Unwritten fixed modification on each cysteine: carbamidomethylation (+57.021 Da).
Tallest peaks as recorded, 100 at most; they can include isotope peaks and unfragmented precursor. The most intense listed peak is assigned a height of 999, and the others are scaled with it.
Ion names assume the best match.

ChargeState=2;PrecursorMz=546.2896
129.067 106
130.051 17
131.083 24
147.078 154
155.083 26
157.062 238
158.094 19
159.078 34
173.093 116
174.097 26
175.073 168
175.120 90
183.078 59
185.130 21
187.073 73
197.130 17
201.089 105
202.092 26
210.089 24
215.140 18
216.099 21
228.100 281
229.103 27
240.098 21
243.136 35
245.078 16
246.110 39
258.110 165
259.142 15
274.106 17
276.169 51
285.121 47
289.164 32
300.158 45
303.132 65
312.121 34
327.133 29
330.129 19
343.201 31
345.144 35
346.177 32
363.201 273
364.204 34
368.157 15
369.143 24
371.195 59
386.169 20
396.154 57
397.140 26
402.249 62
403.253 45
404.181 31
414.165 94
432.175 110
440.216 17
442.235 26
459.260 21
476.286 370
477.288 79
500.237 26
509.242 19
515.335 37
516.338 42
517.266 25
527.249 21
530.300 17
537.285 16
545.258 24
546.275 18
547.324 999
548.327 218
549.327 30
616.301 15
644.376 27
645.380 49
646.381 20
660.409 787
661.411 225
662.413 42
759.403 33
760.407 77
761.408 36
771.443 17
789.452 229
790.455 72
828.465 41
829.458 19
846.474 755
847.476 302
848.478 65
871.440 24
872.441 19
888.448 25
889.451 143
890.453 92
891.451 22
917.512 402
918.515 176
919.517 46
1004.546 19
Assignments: 660.409 [y6], 846.474 [y8], 917.512 [y9], 476.286 [y4], 847.476 [y8 isotope], 228.100 [b3-H2O], 363.201 [y3], 157.062 [b2-H2O], 789.452 [y7], 661.411 [y6 isotope], 918.515 [y9 isotope], 175.073 [b2], 258.110 [int AGE], 147.078 [a2], 432.175 [b5], 129.067 [int AG], 414.165 [b5-H2O], 175.120 [y1], 477.288 [y4 isotope], 187.073 [int GE], 790.455 [y7 isotope], 303.132 [b4], 848.478 [y8 2nd isotope], 371.195 [int AGEI], 276.169 [y2], 285.121 [b4-H2O], 919.517 [y9 2nd isotope], 300.158 [int GEI], 662.413 [y6 2nd isotope], 828.465 [y8-H2O], 246.110 [b3], 243.136 [int EI], 345.144 [int SAGE], 364.204 [y3 isotope], 159.078 [int SA], 346.177 [y3-NH3], 404.181 [a5], 229.103 [b3-H2O isotope], 131.083 [int SA-CO], 185.130 [int IA], 459.260 [y9²⁺], 240.098 [int AGE-H2O], 216.099 [int SAG], 527.249 [b6-H2O], 1004.546 [y10], 158.094 [y1-NH3], 215.140 [int EI-CO], 530.300 [y5-NH3], 771.443 [y7-H2O], 537.285 [parent-H2O²⁺], 259.142 [y2-NH3], 616.301 [b7]
Candidates, best first: {"SSAGEIALSTR": "confident, 99%"}
Modified residues: none
Molecular formula: C44H78N14O18
Theoretical neutral mass: 1090.5619 Da
Explained intensity: 68%
Backbone bonds with an ion: 9 of 10
Protein: Platelet-derived growth factor receptor beta (PDGFRB, P09619)
Protein positions: 360-370
Precursor neutral mass: 1090.565 Da
Order not shown by the fragments: I6-A7

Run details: organism=Homo sapiens. These are HCD spectra.